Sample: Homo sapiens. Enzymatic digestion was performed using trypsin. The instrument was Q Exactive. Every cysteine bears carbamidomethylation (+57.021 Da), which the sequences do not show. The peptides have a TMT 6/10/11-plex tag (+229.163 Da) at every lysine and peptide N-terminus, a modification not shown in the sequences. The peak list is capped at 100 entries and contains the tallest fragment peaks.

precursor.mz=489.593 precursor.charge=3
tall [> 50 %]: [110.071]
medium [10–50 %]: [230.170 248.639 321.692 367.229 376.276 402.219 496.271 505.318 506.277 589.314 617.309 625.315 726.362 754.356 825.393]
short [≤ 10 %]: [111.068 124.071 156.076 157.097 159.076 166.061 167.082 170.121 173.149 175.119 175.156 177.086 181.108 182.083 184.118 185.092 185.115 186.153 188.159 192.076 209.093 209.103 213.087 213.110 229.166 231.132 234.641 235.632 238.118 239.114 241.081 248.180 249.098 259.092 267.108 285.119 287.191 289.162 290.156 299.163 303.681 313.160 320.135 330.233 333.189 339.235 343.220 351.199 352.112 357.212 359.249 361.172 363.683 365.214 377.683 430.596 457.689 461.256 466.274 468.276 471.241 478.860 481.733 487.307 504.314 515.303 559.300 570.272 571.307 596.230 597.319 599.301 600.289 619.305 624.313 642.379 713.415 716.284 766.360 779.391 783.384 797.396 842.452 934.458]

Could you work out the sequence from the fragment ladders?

The precursor's neutral mass is 1465.757 Da, given m/z 489.593 and charge 3+.

y ions, from the C-terminus, starting at water plus a proton (19.018):
y1 376.276: +357.258 = K(+229.16)
y2 505.318: +129.042 = E
y3 642.379: +137.061 = H
y4 713.415: +71.036 = A
y5 842.452: +129.037 = E
Remaining mass between the last y ion and MH+: 624.31 = a gap of unknown composition

Series: b; read from: N-terminus; start: a proton (1.007):
b1 367.229: +366.222 = H with the terminal +229.16
b2 496.271: +129.042 = E
b3 625.315: +129.044 = E
b4 754.356: +129.041 = E
b5 825.393: +71.037 = A
From the last b ion to the whole peptide (MH+ - H2O): 623.36 = a gap of unknown composition

HEEEAHEK, calculated mass 1465.757 Da, is the peptide that was matched.

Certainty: near certain, 99%
Fragment annotation: 110.071 = immonium H; 181.108 = AH-CO internal; 184.118 = b1^2; 209.103 = AH internal; 230.170 = whole tag; 239.114 = HE-CO internal; 241.081 = EE-H2O internal; 248.639 = b2^2; 249.098 = HE-H2O internal; 259.092 = EE internal; 267.108 = HE internal; 313.160 = b3^2; 321.692 = y3^2; 339.235 = a1; 357.212 = y4^2; 359.249 = y1-NH3; 367.229 = b1; 376.276 = y1; 377.683 = b4^2; 468.276 = a2; 481.733 = b6^2; 487.307 = y2-H2O; 496.271 = b2; 505.318 = y2; 597.319 = a3; 625.315 = b3; 642.379 = y3; 713.415 = y4; 726.362 = a4; 754.356 = b4; 797.396 = a5; 825.393 = b5; 842.452 = y5